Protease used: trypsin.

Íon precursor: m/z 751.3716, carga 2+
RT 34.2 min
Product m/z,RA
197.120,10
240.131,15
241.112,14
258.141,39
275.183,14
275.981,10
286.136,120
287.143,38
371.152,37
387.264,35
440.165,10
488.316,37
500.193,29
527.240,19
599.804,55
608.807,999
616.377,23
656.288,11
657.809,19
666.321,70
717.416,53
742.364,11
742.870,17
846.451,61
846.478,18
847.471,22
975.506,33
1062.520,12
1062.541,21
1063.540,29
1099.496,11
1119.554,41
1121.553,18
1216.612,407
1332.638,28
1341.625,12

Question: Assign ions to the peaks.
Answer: 387.264: y3, 488.316: y4, 616.377: y5, 717.416: y6, 846.478: y7, 975.506: y8, 1062.541: y9, 1119.554: y10, 1216.612: y11, 608.807: y11^2+, 666.321: y12^2+, 286.136: b2, 527.240: b5, 656.288: b6, 599.804: y11-18^2+, 657.809: y12-17^2+, 258.141: a2, 742.364: parent-18^2+, 742.870: parent-17^2+, 371.152: PGSE internal, 500.193: PGSEE internal

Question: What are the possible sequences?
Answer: [+57.0215]-LDPGSEETQTLVR (highly likely, 85%) / another sequence or form (less likely, 15%)